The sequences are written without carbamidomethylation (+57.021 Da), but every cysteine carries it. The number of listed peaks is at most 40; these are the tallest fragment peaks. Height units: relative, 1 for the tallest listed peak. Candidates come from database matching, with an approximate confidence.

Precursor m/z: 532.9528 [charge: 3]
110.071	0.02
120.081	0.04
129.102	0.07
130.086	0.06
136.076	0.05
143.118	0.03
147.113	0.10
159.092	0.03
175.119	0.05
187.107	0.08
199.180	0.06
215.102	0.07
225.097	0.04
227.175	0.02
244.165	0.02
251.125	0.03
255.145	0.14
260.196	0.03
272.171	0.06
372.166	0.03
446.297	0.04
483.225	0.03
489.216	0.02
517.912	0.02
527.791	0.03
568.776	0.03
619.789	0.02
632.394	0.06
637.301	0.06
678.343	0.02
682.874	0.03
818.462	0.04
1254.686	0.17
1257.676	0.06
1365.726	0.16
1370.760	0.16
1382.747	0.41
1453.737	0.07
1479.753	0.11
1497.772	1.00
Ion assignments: -
Candidates: unknown
Precursor neutral mass: 1595.837 Da

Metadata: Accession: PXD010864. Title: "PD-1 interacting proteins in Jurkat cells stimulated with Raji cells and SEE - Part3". The sample comes from Homo sapiens. Proteolysis: trypsin. MS/MS acquired on Orbitrap Fusion Lumos. These are deconvoluted peaks, so an ion of higher charge, the precursor included, can appear at its 1+ m/z.